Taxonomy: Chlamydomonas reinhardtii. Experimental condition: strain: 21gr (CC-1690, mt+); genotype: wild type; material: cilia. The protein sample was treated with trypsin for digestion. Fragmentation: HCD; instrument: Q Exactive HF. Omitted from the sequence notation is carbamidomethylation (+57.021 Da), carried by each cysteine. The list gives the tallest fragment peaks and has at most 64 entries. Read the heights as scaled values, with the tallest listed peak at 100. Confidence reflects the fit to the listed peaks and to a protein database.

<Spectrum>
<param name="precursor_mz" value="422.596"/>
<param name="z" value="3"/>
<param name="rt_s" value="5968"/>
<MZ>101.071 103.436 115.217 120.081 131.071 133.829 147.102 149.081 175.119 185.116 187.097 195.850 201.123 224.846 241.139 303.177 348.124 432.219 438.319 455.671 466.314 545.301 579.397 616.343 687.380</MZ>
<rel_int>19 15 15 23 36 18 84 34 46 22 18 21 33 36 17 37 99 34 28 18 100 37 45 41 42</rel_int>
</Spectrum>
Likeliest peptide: RVPLLAALEQR 0.99
Modifications: none
Elemental formula: C56H100N18O15
Calculated mass: 1264.7616 Da
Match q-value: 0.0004
Organism: Chlamydomonas reinhardtii
Order not fixed by the main ion series: R1-L4
Identified fragments: 466.314: b4 | 175.119: y1 | 579.397: b5 | 687.380: y6 | 616.343: y5 | 303.177: y2 | 545.301: y4 | 432.219: y3 | 438.319: a4 | 120.081: b2-NH3++ | 101.071: imm Q